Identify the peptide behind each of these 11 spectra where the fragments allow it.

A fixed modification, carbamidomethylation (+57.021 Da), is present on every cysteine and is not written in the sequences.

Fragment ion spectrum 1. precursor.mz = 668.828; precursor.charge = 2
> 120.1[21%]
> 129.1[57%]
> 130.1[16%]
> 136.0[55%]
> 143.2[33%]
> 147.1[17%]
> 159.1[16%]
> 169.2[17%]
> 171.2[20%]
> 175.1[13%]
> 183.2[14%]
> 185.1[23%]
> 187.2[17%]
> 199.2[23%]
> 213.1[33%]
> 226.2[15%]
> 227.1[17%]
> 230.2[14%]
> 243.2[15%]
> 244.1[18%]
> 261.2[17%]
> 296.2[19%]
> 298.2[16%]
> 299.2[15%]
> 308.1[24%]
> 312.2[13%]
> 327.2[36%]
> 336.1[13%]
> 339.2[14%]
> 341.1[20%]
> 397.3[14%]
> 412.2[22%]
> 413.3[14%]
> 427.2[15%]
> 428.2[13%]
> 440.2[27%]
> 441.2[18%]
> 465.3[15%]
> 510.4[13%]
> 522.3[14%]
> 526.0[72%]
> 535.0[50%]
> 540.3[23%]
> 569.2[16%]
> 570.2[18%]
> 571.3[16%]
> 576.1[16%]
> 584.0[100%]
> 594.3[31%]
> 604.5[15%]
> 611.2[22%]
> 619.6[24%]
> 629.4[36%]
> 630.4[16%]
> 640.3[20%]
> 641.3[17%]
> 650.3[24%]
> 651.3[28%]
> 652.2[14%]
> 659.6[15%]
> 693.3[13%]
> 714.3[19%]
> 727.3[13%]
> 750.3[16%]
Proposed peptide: GLPDNISS(ph)VLNK
Reliability: likely, 70%
Alternative assignments: GLPDNIS(ph)SVLNK, long shot, 30%
From protein: UTP--glucose-1-phosphate uridylyltransferase (UGP2, Q16851)
Annotated peaks (best match): 129.1 y1-H2O; 143.2 a2; 147.1 y1; 171.2 b2; 243.2 y2-H2O; 261.2 y2; 535.0 y10-H3PO4 2+ or y9 2+; 584.0 y10 2+; 629.4 y6-H3PO4; 630.4 y6-H3PO4 isotope; 640.3 y5; 727.3 y6

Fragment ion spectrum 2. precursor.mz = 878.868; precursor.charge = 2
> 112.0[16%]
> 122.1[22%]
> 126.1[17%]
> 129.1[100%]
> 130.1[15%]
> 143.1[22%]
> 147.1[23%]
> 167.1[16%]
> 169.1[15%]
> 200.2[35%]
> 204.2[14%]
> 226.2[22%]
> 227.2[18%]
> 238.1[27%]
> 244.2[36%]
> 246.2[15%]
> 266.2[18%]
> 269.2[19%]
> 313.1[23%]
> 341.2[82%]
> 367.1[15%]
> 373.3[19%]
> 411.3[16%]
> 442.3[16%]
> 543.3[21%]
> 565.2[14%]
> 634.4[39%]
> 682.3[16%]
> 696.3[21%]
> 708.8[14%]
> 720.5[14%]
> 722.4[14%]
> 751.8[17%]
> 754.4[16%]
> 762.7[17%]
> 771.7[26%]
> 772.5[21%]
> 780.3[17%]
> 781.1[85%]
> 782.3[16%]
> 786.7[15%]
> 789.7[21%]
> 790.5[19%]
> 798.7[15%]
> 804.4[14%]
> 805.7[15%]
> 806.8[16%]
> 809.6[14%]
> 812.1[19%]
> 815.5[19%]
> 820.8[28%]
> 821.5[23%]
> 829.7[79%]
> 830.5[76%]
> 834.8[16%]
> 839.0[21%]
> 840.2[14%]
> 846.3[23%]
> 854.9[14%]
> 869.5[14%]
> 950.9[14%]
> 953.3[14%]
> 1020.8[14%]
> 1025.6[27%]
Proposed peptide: not identified

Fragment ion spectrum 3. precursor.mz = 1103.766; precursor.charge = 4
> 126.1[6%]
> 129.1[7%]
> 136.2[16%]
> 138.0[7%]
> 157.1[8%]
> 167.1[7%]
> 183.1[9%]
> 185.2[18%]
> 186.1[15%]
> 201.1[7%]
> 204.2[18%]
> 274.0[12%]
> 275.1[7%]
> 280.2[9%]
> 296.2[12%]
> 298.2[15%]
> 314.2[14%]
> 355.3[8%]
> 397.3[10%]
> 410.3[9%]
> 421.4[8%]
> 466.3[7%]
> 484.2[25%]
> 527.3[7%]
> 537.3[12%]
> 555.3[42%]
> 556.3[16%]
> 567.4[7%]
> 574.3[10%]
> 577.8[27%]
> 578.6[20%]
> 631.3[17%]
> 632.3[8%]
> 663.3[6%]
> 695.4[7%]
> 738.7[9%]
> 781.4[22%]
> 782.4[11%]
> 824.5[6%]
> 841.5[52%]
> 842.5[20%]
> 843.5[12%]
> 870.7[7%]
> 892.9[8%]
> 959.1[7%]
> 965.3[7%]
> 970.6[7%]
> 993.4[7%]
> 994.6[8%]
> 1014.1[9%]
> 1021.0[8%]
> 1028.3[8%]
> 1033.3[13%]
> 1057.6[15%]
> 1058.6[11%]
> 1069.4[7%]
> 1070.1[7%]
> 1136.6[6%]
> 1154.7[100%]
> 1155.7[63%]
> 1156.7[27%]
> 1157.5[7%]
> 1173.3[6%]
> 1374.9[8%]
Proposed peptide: unidentified

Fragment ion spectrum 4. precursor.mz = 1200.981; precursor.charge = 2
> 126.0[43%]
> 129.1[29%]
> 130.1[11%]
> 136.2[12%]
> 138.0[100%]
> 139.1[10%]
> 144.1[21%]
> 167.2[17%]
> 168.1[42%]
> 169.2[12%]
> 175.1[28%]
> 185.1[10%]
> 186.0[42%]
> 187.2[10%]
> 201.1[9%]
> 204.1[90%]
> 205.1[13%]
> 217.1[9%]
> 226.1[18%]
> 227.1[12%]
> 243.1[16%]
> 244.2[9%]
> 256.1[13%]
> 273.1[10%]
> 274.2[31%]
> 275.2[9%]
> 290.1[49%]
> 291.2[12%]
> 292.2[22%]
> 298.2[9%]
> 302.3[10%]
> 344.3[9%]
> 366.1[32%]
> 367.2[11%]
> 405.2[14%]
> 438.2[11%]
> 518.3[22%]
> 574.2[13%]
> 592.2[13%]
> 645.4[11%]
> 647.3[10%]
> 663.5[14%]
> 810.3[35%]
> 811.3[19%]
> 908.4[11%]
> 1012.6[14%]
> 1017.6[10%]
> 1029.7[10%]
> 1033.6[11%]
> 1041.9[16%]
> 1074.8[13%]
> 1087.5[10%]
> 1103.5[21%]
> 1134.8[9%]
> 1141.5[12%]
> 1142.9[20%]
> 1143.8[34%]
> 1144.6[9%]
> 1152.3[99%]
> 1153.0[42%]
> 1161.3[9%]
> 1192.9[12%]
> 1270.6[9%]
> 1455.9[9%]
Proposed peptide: KNTFTAWS(ph)DEESDYEIDDR
Reliability: very likely, 90%
Alternative assignments: KNTFT(ph)AWSDEESDYEIDDR, long shot, 5%
Cleavages seen: 11 of 18 | From protein: La-related protein 1 (LARP1, Q6PKG0)
Annotated peaks (best match): 136.2 imm. Y; 175.1 y1; 226.1 b2-NH3; 243.1 b2; 273.1 y2-NH3; 290.1 y2; 344.3 b3; 405.2 y3; 518.3 y4; 574.2 b5-H2O; 592.2 b5; 645.4 b6-H2O; 647.3 y5; 810.3 y6; 811.3 y6 isotope; 908.4 y7-NH3; 1141.5 y9; 1152.3 precursor-H3PO4 2+; 1270.6 y10

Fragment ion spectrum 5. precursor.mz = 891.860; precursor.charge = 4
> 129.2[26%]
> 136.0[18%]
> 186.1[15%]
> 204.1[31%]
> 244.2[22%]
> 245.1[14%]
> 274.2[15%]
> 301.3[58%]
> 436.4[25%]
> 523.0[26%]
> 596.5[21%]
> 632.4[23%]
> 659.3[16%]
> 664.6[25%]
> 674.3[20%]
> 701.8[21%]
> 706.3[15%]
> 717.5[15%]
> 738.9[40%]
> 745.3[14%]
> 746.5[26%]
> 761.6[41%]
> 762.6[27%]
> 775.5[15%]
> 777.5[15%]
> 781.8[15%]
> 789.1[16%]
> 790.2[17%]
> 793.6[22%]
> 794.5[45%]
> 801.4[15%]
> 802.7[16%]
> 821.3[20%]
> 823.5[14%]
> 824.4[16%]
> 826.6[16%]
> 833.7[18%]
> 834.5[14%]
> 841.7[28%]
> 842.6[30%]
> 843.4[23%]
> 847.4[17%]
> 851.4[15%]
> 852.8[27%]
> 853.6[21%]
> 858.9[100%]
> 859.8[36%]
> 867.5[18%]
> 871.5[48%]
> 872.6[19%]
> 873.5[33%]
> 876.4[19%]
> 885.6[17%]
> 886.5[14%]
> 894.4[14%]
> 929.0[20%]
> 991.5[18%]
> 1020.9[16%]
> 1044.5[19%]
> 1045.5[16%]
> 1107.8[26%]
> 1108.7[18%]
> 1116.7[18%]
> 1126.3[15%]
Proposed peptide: none found

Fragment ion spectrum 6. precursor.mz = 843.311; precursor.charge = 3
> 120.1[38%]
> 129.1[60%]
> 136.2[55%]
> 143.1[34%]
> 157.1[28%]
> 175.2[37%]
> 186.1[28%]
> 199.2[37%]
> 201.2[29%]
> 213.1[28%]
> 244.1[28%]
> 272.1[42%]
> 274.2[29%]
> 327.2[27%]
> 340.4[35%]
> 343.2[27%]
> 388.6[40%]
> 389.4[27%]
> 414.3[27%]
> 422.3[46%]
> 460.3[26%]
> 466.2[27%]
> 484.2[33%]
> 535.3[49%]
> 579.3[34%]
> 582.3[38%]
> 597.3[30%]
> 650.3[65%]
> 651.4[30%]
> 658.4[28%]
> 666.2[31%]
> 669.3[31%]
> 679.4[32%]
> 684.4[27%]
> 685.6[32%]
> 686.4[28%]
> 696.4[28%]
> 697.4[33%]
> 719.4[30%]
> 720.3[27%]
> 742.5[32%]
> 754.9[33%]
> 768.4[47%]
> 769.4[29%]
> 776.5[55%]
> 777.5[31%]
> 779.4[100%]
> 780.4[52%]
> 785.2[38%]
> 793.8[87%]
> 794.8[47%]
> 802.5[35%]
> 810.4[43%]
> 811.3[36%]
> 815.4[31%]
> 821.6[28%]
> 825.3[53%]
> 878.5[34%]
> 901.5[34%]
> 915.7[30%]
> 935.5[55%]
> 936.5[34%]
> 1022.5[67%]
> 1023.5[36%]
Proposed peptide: S(ph)SDPDLS(ph)ANSDQESGVEDLSCR
Reliability: long shot, 30%
Alternative assignments: SS(ph)DPDLS(ph)ANSDQESGVEDLSCR, long shot, 30%; S(ph)SDPDLSANS(ph)DQESGVEDLSCR, long shot, 20%; SS(ph)DPDLSANS(ph)DQESGVEDLSCR, long shot, 15%
From protein: Phosphatidylinositol-3-phosphate phosphatase MTMR7 (MTMR7, Q9Y216)
Annotated peaks (best match): 157.1 b2-H3PO4; 175.2 y1; 272.1 b3-H3PO4; 422.3 y3; 484.2 b5-H3PO4; 535.3 y4; 582.3 b5; 597.3 b6-H3PO4; 650.3 y5; 651.4 y5 isotope; 779.4 y6; 780.4 y6 isotope; 810.4 precursor-H3PO4 3+; 878.5 y7; 935.5 y8; 936.5 y8 isotope; 1022.5 y9; 1023.5 y9 isotope

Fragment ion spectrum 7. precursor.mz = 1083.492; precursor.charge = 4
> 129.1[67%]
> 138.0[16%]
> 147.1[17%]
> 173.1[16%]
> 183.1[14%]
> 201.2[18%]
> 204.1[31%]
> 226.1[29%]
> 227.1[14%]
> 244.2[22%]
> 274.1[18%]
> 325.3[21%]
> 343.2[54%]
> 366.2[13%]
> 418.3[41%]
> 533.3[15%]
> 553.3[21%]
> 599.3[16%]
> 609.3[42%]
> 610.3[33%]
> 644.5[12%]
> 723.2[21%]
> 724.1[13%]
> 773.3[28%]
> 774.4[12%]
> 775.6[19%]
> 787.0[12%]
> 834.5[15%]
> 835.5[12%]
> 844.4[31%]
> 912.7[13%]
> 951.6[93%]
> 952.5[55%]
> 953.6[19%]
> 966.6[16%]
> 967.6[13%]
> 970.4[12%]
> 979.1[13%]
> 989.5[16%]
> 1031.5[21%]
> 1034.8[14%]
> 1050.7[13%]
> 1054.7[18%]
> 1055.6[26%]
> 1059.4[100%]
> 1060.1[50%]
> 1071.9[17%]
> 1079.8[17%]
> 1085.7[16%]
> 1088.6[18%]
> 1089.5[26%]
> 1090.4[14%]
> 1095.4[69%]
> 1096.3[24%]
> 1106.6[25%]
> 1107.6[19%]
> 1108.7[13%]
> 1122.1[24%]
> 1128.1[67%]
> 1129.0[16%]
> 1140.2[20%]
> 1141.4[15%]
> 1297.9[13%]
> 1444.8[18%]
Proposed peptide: KDVPLGPEDPKEEDGSFDYS(ph)DEDNKPLQGSQTSLDGTIK
Reliability: toss-up, 55%
Alternative assignments: KDVPLGPEDPKEEDGS(ph)FDYSDEDNKPLQGSQTSLDGTIK, long shot, 30%; KDVPLGPEDPKEEDGSFDY(ph)SDEDNKPLQGSQTSLDGTIK, long shot, 10%
From protein: Neurofascin (NFASC, O94856)
Annotated peaks (best match): 129.1 y1-H2O; 147.1 y1; 226.1 b2-H2O; 244.2 b2; 325.3 b3-H2O; 343.2 b3; 418.3 y4; 533.3 y5; 553.3 b5; 775.6 b14 2+; 787.0 y15 2+ or y21-H2O 3+; 834.5 y8; 844.4 b22 3+; 951.6 b9; 952.5 b9 isotope; 1031.5 b10-NH3 or y10-H2O; 1059.4 precursor-H3PO4 4+; 1060.1 b19 2+; 1095.4 y29 3+; 1106.6 y11; 1107.6 y11 isotope; 1444.8 y14

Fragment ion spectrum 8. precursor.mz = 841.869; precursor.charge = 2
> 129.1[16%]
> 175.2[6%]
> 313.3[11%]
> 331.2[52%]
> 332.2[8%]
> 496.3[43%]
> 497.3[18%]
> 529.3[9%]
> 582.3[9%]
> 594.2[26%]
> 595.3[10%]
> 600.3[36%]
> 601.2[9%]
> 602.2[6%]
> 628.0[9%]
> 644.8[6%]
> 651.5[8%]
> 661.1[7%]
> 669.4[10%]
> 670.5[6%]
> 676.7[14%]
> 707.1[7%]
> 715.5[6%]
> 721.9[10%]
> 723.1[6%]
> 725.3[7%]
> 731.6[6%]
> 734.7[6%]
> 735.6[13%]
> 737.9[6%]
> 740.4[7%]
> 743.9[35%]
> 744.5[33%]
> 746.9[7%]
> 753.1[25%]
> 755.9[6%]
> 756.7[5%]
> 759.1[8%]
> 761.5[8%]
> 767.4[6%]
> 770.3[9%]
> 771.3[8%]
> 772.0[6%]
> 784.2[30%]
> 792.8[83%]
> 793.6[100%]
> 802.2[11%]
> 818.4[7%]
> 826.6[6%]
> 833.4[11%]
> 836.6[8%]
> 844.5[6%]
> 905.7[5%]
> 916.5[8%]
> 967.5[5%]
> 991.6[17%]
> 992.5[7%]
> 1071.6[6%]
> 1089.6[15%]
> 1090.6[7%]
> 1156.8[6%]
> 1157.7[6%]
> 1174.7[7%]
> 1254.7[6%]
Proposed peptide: AANRT(ph)PPKS(ph)PGDPSK
Reliability: near certain, 99%
Cleavages seen: 4 of 14 | From protein: Tubulin polymerization-promoting protein (TPPP, O94811)
Annotated peaks: 129.1 y1-H2O; 313.3 y3-H2O; 331.2 y3; 496.3 b5-H3PO4; 497.3 b5-H3PO4 isotope; 582.3 y6-H2O; 594.2 b5; 595.3 b5 isotope; 600.3 y6; 601.2 y6 isotope; 628.0 b12-H3PO4 2+; 669.4 y7-H3PO4; 676.7 b12 2+ or b13-H3PO4 2+; 721.9 y13-H3PO4 2+; 767.4 y7; 770.3 b7-H2O; 792.8 precursor-H3PO4 2+; 818.4 b8-H3PO4; 916.5 b8; 991.6 y10-H3PO4; 1071.6 y10-H2O; 1089.6 y10; 1090.6 y10 isotope; 1254.7 b12-H3PO4

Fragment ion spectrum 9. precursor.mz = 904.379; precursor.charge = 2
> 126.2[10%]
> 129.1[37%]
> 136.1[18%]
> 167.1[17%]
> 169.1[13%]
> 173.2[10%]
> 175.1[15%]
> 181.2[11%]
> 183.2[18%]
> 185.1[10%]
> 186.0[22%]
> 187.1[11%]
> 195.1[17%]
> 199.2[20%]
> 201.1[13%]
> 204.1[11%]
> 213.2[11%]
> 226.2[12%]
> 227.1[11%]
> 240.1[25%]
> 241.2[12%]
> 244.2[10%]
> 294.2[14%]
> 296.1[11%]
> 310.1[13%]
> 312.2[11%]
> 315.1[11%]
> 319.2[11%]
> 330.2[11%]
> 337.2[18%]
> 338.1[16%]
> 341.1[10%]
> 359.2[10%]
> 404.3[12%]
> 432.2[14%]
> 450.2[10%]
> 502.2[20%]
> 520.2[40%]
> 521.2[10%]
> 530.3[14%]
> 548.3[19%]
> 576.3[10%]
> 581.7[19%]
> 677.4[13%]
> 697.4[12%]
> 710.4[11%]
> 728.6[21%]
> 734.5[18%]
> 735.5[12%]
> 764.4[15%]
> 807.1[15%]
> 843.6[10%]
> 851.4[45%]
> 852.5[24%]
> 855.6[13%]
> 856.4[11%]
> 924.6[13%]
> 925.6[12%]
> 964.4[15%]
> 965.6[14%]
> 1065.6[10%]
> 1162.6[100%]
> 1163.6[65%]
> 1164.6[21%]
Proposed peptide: S(ph)ST(ph)PLPTISSSAENTR
Reliability: toss-up, 45%
Alternative assignments: SS(ph)T(ph)PLPTISSSAENTR, toss-up, 40%; S(ph)S(ph)TPLPTISSSAENTR, long shot, 15%
From protein: Lamina-associated polypeptide 2, isoform alpha (TMPO, P42166)
Annotated peaks (best match): 175.1 y1; 502.2 y4-NH3; 548.3 b5-H3PO4; 677.4 y6; 728.6 y14-H3PO4 2+; 764.4 y7; 851.4 y8; 852.5 y8 isotope; 855.6 precursor-H3PO4 2+; 964.4 y9; 1065.6 y10; 1162.6 y11; 1163.6 y11 isotope

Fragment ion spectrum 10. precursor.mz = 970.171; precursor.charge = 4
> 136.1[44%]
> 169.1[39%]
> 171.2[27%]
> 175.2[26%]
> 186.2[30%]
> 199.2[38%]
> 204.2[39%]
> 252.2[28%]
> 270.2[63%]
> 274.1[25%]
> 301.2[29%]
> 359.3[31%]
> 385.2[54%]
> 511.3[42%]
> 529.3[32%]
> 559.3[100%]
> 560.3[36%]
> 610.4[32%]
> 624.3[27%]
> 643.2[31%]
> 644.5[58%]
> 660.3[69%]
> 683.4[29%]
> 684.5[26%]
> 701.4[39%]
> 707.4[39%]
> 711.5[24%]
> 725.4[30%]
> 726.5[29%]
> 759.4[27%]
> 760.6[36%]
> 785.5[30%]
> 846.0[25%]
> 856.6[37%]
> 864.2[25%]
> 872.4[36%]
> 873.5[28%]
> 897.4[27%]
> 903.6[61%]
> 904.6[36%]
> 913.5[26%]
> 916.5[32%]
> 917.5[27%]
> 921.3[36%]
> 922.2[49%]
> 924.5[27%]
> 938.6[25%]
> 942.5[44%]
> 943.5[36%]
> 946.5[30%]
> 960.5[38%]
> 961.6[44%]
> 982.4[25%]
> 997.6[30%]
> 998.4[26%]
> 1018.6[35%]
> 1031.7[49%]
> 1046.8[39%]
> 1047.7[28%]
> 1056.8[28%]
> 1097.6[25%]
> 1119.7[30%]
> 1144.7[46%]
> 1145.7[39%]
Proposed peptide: no confident match

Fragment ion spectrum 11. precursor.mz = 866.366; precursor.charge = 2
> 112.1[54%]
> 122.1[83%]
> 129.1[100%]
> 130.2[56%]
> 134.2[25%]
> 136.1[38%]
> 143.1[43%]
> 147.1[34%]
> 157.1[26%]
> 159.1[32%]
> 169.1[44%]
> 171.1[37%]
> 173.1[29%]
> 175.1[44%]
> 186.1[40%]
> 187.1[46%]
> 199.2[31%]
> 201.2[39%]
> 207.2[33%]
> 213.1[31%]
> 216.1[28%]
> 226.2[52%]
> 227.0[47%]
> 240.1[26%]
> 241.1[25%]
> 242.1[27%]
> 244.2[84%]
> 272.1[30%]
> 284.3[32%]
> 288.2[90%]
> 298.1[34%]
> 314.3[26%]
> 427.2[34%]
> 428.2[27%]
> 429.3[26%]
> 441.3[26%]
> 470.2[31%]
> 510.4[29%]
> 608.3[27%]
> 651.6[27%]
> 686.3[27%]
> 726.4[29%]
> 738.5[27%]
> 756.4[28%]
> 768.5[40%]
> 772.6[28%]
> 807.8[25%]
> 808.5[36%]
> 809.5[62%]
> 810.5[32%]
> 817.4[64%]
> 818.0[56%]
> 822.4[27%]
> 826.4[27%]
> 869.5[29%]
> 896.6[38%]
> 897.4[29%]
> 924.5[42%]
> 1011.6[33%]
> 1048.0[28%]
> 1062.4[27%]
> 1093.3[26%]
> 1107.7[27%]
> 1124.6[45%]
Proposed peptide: HS(ph)TSDLSDATFSDIR
Reliability: likely, 80%
Alternative assignments: HST(ph)SDLSDATFSDIR, long shot, 10%; HSTS(ph)DLSDATFSDIR, long shot, 5%
From protein: Rho GTPase-activating protein 23 (ARHGAP23, Q9P227)
Annotated peaks (best match): 157.1 y1-H2O; 175.1 y1; 207.2 b2-H3PO4; 288.2 y2; 608.3 b5; 738.5 y6; 809.5 y7; 810.5 y7 isotope; 817.4 precursor-H3PO4 2+; 924.5 y8; 1011.6 y9; 1124.6 y10

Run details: The sample analysed here came from Homo sapiens. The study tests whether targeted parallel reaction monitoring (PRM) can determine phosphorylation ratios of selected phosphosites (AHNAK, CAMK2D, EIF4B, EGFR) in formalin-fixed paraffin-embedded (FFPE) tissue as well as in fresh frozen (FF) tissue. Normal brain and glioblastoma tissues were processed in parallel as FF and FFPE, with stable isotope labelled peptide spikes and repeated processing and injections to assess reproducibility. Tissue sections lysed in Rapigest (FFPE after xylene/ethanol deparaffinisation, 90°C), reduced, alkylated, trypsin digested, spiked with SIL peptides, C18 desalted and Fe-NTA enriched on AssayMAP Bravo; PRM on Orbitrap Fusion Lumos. Mass spectrometer: Orbitrap Fusion Lumos. Fragments were measured at unit resolution, so match them within 0.5 m/z.